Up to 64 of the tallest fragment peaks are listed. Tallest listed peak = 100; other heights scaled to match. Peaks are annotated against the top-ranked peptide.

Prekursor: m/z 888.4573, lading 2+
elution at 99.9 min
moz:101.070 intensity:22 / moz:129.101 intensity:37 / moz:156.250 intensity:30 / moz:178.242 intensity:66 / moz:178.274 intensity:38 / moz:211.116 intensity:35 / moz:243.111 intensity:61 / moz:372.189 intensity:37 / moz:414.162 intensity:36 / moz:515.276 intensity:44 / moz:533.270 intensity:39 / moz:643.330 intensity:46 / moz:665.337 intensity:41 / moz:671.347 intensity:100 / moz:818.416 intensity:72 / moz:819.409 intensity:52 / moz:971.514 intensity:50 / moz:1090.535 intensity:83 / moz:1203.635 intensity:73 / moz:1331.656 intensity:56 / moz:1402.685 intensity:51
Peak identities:
372.189,b3 +KQD
671.347,b5 +WI
818.416,b6 +F
1090.535,b9 +SGQ
1203.635,b10 +L
1331.656,b11 +Q
1402.685,b12 +A
101.070,Imm-Q
Putative peptide: KQDWIFSGQLQANGAL
Assignment confidence: 90%
Close rivals: none
PTMs: none | Calculated monoisotopic mass: 1774.9002 Da | Error: -0.1 ppm | Observed mass: 1774.900 Da | Peptide ends: one end was not made by the enzyme

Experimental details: Sample details: organism: Saccharomyces cerevisiae. Proteolytic enzyme: trypsin. Precursors were fragmented using HCD.